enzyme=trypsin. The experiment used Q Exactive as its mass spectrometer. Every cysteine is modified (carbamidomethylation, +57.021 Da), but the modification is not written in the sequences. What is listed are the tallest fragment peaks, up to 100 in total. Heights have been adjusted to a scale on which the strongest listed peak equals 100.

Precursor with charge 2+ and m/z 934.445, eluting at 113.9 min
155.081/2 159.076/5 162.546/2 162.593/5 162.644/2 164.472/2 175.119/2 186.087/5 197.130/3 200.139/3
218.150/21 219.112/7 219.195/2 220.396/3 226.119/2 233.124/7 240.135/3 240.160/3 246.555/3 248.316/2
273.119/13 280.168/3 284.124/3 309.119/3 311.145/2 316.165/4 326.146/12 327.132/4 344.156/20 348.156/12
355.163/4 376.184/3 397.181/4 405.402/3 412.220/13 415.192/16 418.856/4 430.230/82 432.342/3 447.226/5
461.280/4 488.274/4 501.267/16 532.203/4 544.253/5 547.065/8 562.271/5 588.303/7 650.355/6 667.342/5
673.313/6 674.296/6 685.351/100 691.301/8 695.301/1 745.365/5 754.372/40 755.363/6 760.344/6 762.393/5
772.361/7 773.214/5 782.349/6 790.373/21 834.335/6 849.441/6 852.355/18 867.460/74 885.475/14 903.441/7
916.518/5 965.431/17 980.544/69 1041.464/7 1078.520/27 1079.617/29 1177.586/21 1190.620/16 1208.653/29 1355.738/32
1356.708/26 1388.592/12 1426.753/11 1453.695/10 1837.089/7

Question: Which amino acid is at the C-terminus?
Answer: Lysine, symbol K.

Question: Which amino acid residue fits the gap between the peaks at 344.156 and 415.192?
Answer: A gap of 71.036 fits alanine (A), residue mass 71.037.

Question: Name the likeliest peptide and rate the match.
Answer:
- ASGQAFEVILS(+79.97)PSAPDAK, 0.99

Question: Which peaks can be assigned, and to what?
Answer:
218.150: y2
430.230: y4
501.267: y5
588.303: y6
685.351: y7
852.355: y8
965.431: y9
1078.520: y10
1177.586: y11
1453.695: y13
159.076: b2
344.156: b4
415.192: b5
691.301: b7
790.373: b8
200.139: y2-18
412.220: y4-18
667.342: y7-18
754.372: y8-98
834.335: y8-18
867.460: y9-98
980.544: y10-98
1079.617: y11-98
1208.653: y12-98
1426.753: y14-98
326.146: b4-18
327.132: b4-17
397.181: b5-18
544.253: b6-18
772.361: b8-18
186.087: int. GQ
219.112: int. AF
273.119: int. SGQ
284.124: int. APD
348.156: int. AFE
355.163: int. APDA
376.184: int. FEV
447.226: int. AFEV

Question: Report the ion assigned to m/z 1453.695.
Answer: The ion at m/z 1453.695 is y13, corresponding to the last 13 residues (FEVILSPSAPDAK), charge 1+.

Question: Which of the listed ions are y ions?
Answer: y2, y4, y5, y6, y7, y8, y9, y10, y11 and y13.

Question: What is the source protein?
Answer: Stathmin (LOC113116145, A0A6P6R2A7, Carassius auratus), residues 16 to 33.

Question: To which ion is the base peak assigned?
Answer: That's y7 at m/z 685.351, in other words the last 7 residues (PSAPDAK), charge 1+.